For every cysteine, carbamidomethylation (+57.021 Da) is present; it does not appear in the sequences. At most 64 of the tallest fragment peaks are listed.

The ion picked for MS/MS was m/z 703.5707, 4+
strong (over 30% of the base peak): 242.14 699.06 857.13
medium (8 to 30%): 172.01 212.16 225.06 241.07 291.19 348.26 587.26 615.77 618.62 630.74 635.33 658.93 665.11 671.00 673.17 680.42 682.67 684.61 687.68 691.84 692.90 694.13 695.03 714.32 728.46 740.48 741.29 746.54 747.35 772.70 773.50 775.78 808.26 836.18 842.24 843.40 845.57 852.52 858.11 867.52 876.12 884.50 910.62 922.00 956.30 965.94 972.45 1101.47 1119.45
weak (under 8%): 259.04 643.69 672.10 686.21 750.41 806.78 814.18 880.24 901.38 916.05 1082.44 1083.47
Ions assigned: 172.01 = b2, 212.16 = y2, 241.07 = b3-H2O, 242.14 = b3-NH3, 259.04 = b3, 348.26 = y3, 615.77 = y10²⁺, 699.06 = precursor-H2O⁴⁺, 728.46 = y6, 814.18 = y21³⁺, 843.40 = y7, 901.38 = y15-H2O²⁺, 910.62 = y15²⁺, 972.45 = y8, 1101.47 = y9, 1119.45 = y19²⁺
Candidate peptides: {"NGSLDSPGK[Label:13C(6)15N(2)]QDTEEDEEEDEK[Label:13C(6)15N(2)]DK[Label:13C(6)15N(2)]GK[Label:13C(6)15N(2)]": "confident"}
Elemental formula: C86[13C]24H175N23[15N]8O53 | Error: +0.6 ppm | Intensity explained: 28% | Protein: Nuclear migration protein nudC (NUDC, Q9Y266) | Location: 134-158 | Precursor neutral mass: 2810.254 Da | Order not shown by the fragments: N1-G2, D5-S6, P7-Q10, D11-D15, E20-D22, G24-K25

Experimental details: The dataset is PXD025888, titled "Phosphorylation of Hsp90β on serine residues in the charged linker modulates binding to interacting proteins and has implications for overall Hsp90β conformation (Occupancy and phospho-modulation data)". The material is from Homo sapiens. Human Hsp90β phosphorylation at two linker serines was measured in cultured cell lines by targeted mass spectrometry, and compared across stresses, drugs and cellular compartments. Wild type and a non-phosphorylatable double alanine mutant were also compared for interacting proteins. Measured on Orbitrap Fusion. MS2 resolution: low (0.5 m/z tolerance).